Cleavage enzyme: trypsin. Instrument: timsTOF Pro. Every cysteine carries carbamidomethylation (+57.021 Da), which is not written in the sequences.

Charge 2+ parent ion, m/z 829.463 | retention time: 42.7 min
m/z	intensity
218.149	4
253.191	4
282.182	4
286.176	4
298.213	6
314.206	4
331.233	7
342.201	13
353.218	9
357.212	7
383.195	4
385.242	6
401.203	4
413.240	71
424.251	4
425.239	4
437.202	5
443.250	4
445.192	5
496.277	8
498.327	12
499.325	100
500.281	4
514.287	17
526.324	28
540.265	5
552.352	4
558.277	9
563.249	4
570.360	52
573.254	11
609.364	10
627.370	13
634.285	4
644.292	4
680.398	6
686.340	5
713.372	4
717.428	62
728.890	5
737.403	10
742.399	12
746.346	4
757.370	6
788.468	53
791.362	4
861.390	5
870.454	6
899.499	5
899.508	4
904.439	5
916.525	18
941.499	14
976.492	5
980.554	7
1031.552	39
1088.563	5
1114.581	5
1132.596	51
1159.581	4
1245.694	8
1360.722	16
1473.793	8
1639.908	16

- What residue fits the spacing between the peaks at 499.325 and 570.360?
  Subtraction gives 71.035, which matches the residue mass of alanine (A) (71.037).

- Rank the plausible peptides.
  AIIDLTDQAFAPAIAK [0.99]

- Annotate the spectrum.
  y5 at 499.325 | b4 at 413.240 | y7 at 717.428 | y8 at 788.468 | y6 at 570.360 | y11 at 1132.596 | y10 at 1031.552 | b5 at 526.324 | y9 at 916.525 | y13 at 1360.722 | b9 at 941.499 | int IID at 342.201 | b6 at 627.370 | b7 at 742.399 | a5 at 498.327 | b6-H2O at 609.364 | y14++ at 737.403 | int APAI at 353.218 | y12 at 1245.694 | y14 at 1473.793 | y3 at 331.233 | y4-NH3 at 385.242 | b8 at 870.454 | b3 at 298.213 | int DLTD at 445.192 | y14-NH3++ at 728.890 | y9-NH3 at 899.499 | b10 at 1088.563 | y11-H2O at 1114.581 | int PAI at 282.182 | y3-NH3 at 314.206 | y2 at 218.149 | int IDLT at 443.250

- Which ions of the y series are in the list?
  y2, y3, y5, y6, y7, y8, y9, y10, y11, y12, y13 and y14.

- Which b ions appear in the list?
  b3, b4, b5, b6, b7, b8, b9 and b10.

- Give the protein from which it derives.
  Sodium export permease protein (CCNA_03407, A0A0H3CBI4), residues 52 to 67.